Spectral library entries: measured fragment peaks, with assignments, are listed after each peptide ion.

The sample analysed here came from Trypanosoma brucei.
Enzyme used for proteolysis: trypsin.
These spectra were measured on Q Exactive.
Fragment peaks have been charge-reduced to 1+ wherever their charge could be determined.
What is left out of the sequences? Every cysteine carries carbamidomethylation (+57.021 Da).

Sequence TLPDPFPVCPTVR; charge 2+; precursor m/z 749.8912
(101.071, 7)
(104.346, 2)
(110.072, 11)
(112.423, 2)
(120.081, 34) = immonium F
(129.103, 22)
(130.065, 5)
(130.087, 11)
(131.921, 2)
(136.076, 27)
(143.119, 2)
(147.113, 13)
(159.092, 13)
(160.346, 2)
(169.099, 3)
(169.133, 3)
(171.113, 6)
(173.028, 2)
(173.128, 5)
(175.119, 12) = y1
(183.151, 3)
(185.093, 3) = internal PD-CO
(187.144, 20) = a2
(196.077, 2)
(199.181, 2)
(200.139, 5)
(210.890, 2)
(213.087, 26) = internal PD
(215.140, 6) = b2
(217.134, 12) = internal PF-CO
(228.134, 4)
(240.135, 2)
(244.167, 6)
(245.129, 7) = internal PF
(272.125, 4)
(274.187, 2) = y2
(299.171, 4)
(300.155, 3)
(341.149, 2)
(442.144, 3)
(457.209, 4) = internal PDPF
(472.287, 4) = y4
(487.747, 2)
(632.321, 2) = y5
(643.320, 3)
(791.285, 3)
(828.439, 100) = y7
(867.394, 2)
(899.405, 3)
(900.435, 4)
(975.497, 2)
(1019.595, 3)
(1072.560, 46) = y9
Match confidence: 99%

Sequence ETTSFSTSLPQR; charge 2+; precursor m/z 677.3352
(101.072, 5) = immonium Q
(102.056, 11) = a1
(110.072, 22)
(115.087, 6)
(120.081, 25) = immonium F
(129.103, 24)
(130.087, 8)
(136.076, 39)
(140.071, 9)
(147.113, 16)
(155.082, 5)
(171.077, 7) = internal TS-H2O
(175.120, 29) = y1
(185.092, 13)
(189.087, 6) = internal TS
(195.076, 7)
(201.124, 7) = internal SL
(203.103, 8) = a2
(213.088, 16) = b2-H2O
(226.120, 5) = internal PQ
(231.098, 8) = b2
(232.111, 5)
(234.146, 6)
(244.166, 9)
(260.106, 17)
(268.166, 5)
(296.124, 7)
(301.130, 10)
(314.136, 12) = b3-H2O
(365.146, 17)
(383.157, 23)
(383.205, 14) = y3-NH3
(390.208, 9)
(400.231, 58) = y3
(401.170, 12) = b4-H2O
(409.184, 6)
(503.296, 8)
(513.316, 12) = y4
(530.221, 6)
(560.280, 8)
(600.349, 31) = y5
(602.367, 11)
(673.401, 7)
(701.397, 37) = y6
(712.290, 16)
(752.401, 6)
(754.351, 9)
(788.428, 100) = y7
(811.359, 8)
(817.452, 19)
(867.431, 6)
(869.485, 12)
(917.470, 8)
(923.429, 7)
(935.496, 47) = y8
(977.487, 8)
(978.476, 5)
(993.485, 11)
(1022.528, 40) = y9
(1074.531, 11)
(1085.547, 6)
(1092.539, 6)
(1123.572, 26) = y10
(1353.689, 42)
Match confidence: 99%

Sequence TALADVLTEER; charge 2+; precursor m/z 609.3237
(101.071, 10)
(102.055, 5) = immonium E
(110.072, 17)
(120.081, 26)
(129.103, 26)
(130.065, 4)
(130.087, 10)
(136.076, 28)
(143.118, 6)
(145.097, 48) = a2
(147.113, 14)
(157.134, 17) = internal AL-CO
(159.092, 12)
(173.092, 73) = b2
(173.128, 6)
(175.071, 5)
(175.119, 32) = y1
(183.150, 3)
(185.129, 21) = internal AL
(185.165, 25) = internal VL-CO
(186.124, 4)
(187.108, 6)
(187.144, 12) = internal LT-CO
(199.181, 8)
(201.123, 8)
(213.160, 14) = internal VL
(215.139, 5) = internal LT
(219.150, 3)
(235.120, 6)
(239.095, 8)
(241.155, 9)
(244.167, 4)
(270.145, 45)
(286.143, 5)
(286.176, 33) = b3
(288.156, 27)
(300.157, 13) = internal LAD
(304.162, 20) = y2
(355.071, 15)
(367.203, 4)
(369.213, 4)
(387.227, 11)
(404.227, 5)
(433.205, 6) = y3
(454.228, 3) = b5-H2O
(517.307, 18)
(534.252, 28) = y4
(619.302, 4)
(620.315, 15)
(646.351, 19)
(647.338, 59) = y5
(717.390, 75)
(733.403, 17)
(746.404, 47) = y6
(796.380, 7)
(830.474, 89)
(846.485, 6)
(861.432, 82) = y7
(867.422, 10)
(929.540, 44)
(932.468, 100) = y8
(980.491, 6)
(1005.515, 6)
(1045.554, 43) = y9
Match confidence: 99%